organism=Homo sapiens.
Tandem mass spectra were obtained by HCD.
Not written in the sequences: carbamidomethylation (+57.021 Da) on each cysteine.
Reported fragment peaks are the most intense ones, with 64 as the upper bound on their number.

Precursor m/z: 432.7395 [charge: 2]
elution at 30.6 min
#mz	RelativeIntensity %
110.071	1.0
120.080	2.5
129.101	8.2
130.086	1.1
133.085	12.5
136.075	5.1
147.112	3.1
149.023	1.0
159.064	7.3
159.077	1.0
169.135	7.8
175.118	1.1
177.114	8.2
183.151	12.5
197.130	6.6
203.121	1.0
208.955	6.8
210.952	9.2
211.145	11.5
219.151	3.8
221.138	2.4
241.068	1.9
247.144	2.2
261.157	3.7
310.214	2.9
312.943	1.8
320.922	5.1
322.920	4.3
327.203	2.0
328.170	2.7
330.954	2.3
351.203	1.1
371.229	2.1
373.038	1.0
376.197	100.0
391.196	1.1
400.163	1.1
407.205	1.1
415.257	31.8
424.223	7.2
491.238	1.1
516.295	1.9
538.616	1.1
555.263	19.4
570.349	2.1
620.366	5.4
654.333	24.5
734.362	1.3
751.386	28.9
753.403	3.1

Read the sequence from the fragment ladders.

At charge 2+, a precursor m/z of 432.7395 gives a neutral mass of 863.464 Da.

y ladder from the C-terminus, baseline water + proton = 19.018:
y1 147.112: +128.094 = K
y2 261.157: +114.045 = N
y3 424.223: +163.066 = Y
y4 555.263: +131.040 = M
y5 654.333: +99.070 = V
y6 751.386: +97.053 = P
Gap from the last y ion to MH+: 113.09 = L/I

Reading the b ions from the N-terminus, with a proton (1.007) as the start:
b2 211.145: +210.138 = a gap that fits L/I + P (order open)
b3 310.214: +99.069 = V

LPVMYNK is the matched peptide, and its calculated mass is 863.458 Da. The mass differences alone cannot distinguish L from I.

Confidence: 0.99
Fragment assignments:
m/z 147.11: y1
m/z 261.16: y2
m/z 424.22: y3
m/z 555.26: y4
m/z 654.33: y5
m/z 751.39: y6
m/z 376.20: y6(2+)
m/z 211.15: b2
m/z 310.21: b3
m/z 130.09: y1-NH3
m/z 734.36: y6-NH3
m/z 183.15: a2
m/z 169.14: int(PV-CO)
m/z 197.13: int(PV)
m/z 328.17: int(PVM)
m/z 491.24: int(PVMY)
m/z 136.08: imm. Y